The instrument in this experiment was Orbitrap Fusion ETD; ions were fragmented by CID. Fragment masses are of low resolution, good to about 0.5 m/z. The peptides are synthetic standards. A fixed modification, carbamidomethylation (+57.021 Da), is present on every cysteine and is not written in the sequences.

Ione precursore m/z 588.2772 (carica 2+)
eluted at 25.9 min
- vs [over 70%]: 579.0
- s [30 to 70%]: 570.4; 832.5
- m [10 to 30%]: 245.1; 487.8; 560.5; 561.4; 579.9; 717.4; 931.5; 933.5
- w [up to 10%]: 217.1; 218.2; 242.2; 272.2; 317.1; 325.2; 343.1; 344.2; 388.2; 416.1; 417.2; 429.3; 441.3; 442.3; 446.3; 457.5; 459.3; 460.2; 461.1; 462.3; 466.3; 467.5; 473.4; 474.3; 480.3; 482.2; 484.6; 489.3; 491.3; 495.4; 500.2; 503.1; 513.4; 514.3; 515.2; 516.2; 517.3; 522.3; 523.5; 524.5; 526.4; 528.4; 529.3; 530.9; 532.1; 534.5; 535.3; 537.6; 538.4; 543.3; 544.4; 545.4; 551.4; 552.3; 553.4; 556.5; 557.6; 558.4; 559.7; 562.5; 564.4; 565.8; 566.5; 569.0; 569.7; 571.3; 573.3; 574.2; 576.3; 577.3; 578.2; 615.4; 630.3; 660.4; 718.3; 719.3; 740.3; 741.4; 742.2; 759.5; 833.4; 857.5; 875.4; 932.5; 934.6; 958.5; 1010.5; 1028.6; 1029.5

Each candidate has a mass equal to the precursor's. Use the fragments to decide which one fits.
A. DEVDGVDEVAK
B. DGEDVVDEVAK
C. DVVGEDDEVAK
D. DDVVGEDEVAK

DEVDGVDEVAK, option A. In terms of matched b and y ions, the counts are 18 for A, 12 for B, 9 for C and 10 for D.

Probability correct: 0.99
Marked peaks: {"446.3": "y(4)", "561.4": "y(5)", "660.4": "y(6)", "717.4": "y(7)", "832.5": "y(8)", "931.5": "y(9)", "245.1": "b(2)", "344.2": "b(3)", "459.3": "b(4)", "516.2": "b(5)", "615.4": "b(6)", "958.5": "b(9)", "1029.5": "b(10)", "543.3": "y(5)-H2O", "441.3": "b(4)-H2O", "217.1": "a(2)", "579.0": "precursor-H2O^2", "517.3": "b(5) 13C", "562.5": "y(5) 13C", "718.3": "y(7) 13C", "833.4": "y(8) 13C", "932.5": "y(9) 13C"}